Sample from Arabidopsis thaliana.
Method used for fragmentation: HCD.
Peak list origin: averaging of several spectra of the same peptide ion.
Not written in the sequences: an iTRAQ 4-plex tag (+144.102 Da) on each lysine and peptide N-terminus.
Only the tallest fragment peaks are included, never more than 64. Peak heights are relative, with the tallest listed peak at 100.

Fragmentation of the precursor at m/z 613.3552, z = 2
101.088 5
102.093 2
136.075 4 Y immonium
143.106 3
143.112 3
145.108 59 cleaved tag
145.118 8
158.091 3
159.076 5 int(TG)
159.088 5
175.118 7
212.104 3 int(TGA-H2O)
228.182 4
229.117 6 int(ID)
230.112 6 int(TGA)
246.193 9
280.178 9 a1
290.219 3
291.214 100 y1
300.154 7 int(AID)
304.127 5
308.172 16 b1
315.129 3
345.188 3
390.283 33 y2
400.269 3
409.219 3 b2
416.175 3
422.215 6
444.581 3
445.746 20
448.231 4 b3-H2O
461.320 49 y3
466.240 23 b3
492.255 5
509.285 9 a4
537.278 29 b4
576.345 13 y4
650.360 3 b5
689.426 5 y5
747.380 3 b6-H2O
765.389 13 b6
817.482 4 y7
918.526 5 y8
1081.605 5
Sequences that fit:
#1 YTGAIDAVK (prob. 99%)
Mods: only the fixed ones | Matched intensity: 79% | Bonds covered: 8 of 8 | From protein: Mitochondrial carnitine/acylcarnitine carrier-like protein (BOU, Q93XM7) | Residues the ladder does not order: none